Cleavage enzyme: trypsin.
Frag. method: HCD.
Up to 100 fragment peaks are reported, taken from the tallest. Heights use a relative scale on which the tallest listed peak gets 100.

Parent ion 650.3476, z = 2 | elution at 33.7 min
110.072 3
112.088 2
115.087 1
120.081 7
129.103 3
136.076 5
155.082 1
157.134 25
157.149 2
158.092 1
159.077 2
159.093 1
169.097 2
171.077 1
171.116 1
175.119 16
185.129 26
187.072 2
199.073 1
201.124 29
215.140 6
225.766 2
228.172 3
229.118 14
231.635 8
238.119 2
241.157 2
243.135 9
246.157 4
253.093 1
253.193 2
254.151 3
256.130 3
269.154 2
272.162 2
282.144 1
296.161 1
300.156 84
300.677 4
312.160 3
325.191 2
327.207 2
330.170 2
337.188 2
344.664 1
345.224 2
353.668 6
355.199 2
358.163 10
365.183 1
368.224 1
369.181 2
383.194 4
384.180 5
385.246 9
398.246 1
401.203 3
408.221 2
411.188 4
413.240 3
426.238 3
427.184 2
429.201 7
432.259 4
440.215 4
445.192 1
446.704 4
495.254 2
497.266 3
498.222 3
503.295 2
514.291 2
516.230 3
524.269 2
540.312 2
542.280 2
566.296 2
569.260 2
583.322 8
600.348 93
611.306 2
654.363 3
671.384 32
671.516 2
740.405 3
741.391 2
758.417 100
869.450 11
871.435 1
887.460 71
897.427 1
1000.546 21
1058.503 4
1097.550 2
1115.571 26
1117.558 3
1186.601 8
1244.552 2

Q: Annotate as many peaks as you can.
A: 112.09 Imm-R-NH3; 157.13 a2; 158.09 y1-NH3; 159.08 internal SA; 169.10 internal AP; 175.12 y1; 185.13 b2; 187.07 internal AD; 201.12 internal DL-CO; 215.14 internal LE-CO; 229.12 internal DL; 238.12 internal SAP-H2O; 243.14 internal LE; 246.16 y2; 256.13 internal SAP; 272.16 a3; 282.14 b3-H2O; 300.16 b3; 300.68 y6++; 345.22 y3; 355.20 internal PASV; 358.16 internal DLE; 385.25 a4; 401.20 internal LESA; 413.24 b4; 426.24 internal PASVA; 429.20 internal ADLE; 432.26 y4; 445.19 internal DLES; 503.30 y5; 514.29 a5; 524.27 b5-H2O; 542.28 b5; 583.32 y6-NH3; 600.35 y6; 611.31 b6-H2O; 654.36 y7-NH3; 671.38 y7; 740.41 y8-H2O; 741.39 y8-NH3; 758.42 y8; 869.45 y9-H2O; 887.46 y9; 1000.55 y10; 1115.57 y11; 1186.60 y12

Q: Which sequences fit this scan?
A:
* LADLESAPASVAR, 99%